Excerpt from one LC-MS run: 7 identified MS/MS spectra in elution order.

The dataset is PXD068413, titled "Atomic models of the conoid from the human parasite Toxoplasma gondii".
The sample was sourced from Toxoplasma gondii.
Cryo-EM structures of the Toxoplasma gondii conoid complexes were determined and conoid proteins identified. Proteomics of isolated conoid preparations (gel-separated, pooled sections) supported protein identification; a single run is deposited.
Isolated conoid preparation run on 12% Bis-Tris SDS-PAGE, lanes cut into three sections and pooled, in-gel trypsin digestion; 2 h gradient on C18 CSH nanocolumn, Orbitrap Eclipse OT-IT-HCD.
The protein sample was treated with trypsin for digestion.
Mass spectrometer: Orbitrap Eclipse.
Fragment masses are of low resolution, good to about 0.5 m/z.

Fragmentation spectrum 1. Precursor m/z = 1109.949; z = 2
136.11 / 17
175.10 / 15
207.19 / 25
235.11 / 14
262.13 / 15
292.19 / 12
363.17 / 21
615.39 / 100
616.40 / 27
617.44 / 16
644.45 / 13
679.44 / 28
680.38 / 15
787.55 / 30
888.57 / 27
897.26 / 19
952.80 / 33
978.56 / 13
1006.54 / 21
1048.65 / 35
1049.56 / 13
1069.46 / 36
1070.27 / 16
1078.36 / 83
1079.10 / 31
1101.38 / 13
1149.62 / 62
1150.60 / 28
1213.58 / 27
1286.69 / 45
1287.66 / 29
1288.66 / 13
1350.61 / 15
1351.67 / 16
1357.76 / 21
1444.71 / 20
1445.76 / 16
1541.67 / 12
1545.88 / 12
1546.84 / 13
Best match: AYQSC[Carbamidomethyl]TSAHTC[Carbamidomethyl]TGDGGGM[Oxidation]VSR (confidence 0.90)
Elemental formula: C85H135N29O35S3
Cleavages seen: 7 of 20
Protein: Succinate dehydrogenase [ubiquinone] flavoprotein subunit, mitochondrial (TGME49_215590, A0A125YI83)
Peaks accounted for: {"175.10": "y1", "262.13": "y2", "679.44": "y7", "1213.58": "y12", "1350.61": "y13", "235.11": "b2", "363.17": "b3", "1006.54": "b9", "1351.67": "b12-17", "207.19": "a2", "978.56": "a9", "1101.38": "precursor-18^2+", "136.11": "imm. Y", "680.38": "y7 M+1"}

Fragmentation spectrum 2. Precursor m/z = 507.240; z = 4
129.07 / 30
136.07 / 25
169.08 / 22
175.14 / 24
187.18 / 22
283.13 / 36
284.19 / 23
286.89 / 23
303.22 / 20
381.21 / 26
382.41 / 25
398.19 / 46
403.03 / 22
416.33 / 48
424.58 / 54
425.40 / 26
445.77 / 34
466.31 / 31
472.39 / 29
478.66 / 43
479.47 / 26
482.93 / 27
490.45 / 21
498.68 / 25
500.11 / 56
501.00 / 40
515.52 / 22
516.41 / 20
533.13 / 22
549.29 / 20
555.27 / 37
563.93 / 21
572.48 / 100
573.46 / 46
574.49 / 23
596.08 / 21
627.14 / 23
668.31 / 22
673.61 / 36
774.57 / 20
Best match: EGNDLYHEM[Oxidation]M[Oxidation]TTGVIKR (confidence 0.99)
Elemental formula: C84H136N24O30S2
Cleavages seen: 10 of 16
Protein: ATP synthase subunit beta (ATPB, A0A125YYY5)
Peaks accounted for: {"175.14": "y1", "303.22": "y2", "416.33": "y3", "515.52": "y4", "572.48": "y5", "286.89": "y5^2+", "673.61": "y6", "774.57": "y7", "445.77": "y11^3+", "500.11": "y12^3+", "187.18": "b2", "169.08": "b2-18", "283.13": "b3-18", "398.19": "b4-18 or y3-18", "668.31": "y11^2+ or b11-18^2+", "136.07": "imm. Y", "573.46": "y5 M+1"}

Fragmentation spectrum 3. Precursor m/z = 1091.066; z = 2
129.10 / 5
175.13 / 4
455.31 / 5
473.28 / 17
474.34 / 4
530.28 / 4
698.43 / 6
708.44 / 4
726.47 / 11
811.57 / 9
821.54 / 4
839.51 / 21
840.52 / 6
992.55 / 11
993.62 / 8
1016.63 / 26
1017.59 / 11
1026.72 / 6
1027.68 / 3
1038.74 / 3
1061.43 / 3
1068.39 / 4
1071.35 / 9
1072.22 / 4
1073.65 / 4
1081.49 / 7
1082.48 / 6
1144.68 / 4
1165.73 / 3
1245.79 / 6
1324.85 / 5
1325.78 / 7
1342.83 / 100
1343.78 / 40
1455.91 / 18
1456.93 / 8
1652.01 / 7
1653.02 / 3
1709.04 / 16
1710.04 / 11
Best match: KSAADGPVLPTQPSSSLNQGAR (confidence 0.90)
Elemental formula: C91H153N29O33
Cleavages seen: 7 of 21
Protein: Uncharacterized protein (TGME49_234270, S8GEH3)
Peaks accounted for: {"175.13": "y1", "1016.63": "y10", "1144.68": "y11", "1342.83": "y13", "1455.91": "y14", "1652.01": "y16", "1709.04": "y17", "473.28": "b5", "530.28": "b6", "726.47": "b8", "839.51": "b9", "1165.73": "b12", "1324.85": "y13-18", "1325.78": "y13-17", "455.31": "b5-18", "708.44": "b8-18", "821.54": "b9-18", "698.43": "a8", "811.57": "a9", "474.34": "b5 M+1", "840.52": "b9 M+1", "1017.59": "y10 M+1", "1343.78": "y13 M+1", "1456.93": "y14 M+1", "1653.02": "y16 M+1", "1710.04": "y17 M+1"}

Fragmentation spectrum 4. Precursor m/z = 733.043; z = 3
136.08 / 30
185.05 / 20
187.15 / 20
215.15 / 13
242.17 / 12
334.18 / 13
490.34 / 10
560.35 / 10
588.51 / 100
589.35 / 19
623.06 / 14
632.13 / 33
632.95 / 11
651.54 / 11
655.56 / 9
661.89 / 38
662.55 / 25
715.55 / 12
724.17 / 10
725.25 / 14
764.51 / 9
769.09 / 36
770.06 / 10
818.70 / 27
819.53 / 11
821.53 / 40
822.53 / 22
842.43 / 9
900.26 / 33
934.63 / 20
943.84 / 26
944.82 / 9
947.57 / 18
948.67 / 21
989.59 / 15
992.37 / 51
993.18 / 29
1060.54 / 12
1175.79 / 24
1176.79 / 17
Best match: ITPSYVAFTDDDRKIGEAAK (confidence 0.90)
Elemental formula: C97H153N25O33
Cleavages seen: 6 of 19
Protein: Chaperonin protein BiP (TGME49_311720, A0A125YJG5)
Peaks accounted for: {"588.51": "y6", "769.09": "y14^2+", "818.70": "y15^2+", "900.26": "y16^2+", "943.84": "y17^2+", "992.37": "y18^2+", "661.89": "y18^3+", "215.15": "b2", "934.63": "y17-18^2+", "187.15": "a2", "136.08": "imm. Y", "589.35": "y6 M+1"}

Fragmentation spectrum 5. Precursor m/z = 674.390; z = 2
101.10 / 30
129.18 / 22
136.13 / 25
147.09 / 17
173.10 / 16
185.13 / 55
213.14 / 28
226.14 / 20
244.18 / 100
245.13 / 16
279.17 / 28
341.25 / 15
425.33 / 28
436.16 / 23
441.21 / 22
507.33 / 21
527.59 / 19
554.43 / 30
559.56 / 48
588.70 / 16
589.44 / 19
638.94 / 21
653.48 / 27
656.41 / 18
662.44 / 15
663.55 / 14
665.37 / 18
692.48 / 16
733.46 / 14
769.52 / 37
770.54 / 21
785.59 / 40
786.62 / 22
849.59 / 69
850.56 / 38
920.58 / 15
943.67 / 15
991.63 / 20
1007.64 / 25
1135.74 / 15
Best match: LVQSAPVVLFM[Oxidation]K (confidence 0.99)
Elemental formula: C63H106N14O16S
Cleavages seen: 8 of 11
Protein: Glutaredoxin domain-containing protein (TGME49_247580, S8G0B0)
Peaks accounted for: {"147.09": "y1", "441.21": "y3", "554.43": "y4", "653.48": "y5", "849.59": "y7", "425.33": "y7^2+", "920.58": "y8", "1007.64": "y9", "1135.74": "y10", "213.14": "b2", "341.25": "b3", "129.18": "y1-18", "559.56": "y10-18^2+", "185.13": "a2", "665.37": "precursor-18^2+", "850.56": "y7 M+1"}

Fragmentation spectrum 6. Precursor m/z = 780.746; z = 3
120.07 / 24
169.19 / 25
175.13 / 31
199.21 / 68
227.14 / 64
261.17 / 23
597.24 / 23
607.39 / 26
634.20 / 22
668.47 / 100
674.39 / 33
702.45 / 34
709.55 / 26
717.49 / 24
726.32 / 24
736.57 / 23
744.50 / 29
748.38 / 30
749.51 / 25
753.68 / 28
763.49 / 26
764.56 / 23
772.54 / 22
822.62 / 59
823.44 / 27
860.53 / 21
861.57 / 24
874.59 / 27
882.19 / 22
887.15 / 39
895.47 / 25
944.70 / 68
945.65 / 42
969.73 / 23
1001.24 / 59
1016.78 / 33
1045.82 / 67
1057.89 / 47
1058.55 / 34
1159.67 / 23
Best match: ILLLDEPTNHLDAFSSASLQR (confidence 0.90)
Elemental formula: C103H166N28O34
Cleavages seen: 7 of 20
Protein: ABC transporter, ATP-binding domain-containing protein (TGME49_226790, S8GFG0)
Peaks accounted for: {"175.13": "y1", "748.38": "y7", "822.62": "y15^2+", "887.15": "y16^2+", "944.70": "y17^2+", "1001.24": "y18^2+", "1057.89": "y19^2+", "227.14": "b2", "199.21": "a2", "895.47": "y8 or b8", "120.07": "imm. F"}

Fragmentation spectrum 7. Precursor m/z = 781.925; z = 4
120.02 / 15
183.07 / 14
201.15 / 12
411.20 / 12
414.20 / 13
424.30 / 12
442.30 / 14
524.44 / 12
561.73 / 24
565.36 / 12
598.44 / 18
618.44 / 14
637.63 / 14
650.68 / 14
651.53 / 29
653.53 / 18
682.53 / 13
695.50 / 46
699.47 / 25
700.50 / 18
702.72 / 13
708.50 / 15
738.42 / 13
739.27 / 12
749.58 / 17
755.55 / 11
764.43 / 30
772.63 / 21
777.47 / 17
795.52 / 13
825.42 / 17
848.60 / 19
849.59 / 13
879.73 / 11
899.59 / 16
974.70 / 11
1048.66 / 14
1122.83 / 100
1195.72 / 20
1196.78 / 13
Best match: NPQALLASPNDLAVAVGQVAPLSQAPAQQQK (confidence 0.90)
Elemental formula: C136H226N40O44
Cleavages seen: 9 of 30
Protein: Regulator of chromosome condensation (RCC1) repeat-containing protein (TGME49_280770, A0A125YQT3)
Peaks accounted for: {"699.47": "y6", "1195.72": "y11", "598.44": "y11^2+", "825.42": "y16^2+", "411.20": "b4", "524.44": "b5", "637.63": "b6", "708.50": "b7", "795.52": "b8", "653.53": "b13^2+", "738.42": "b15^2+", "1196.78": "y11 M+1"}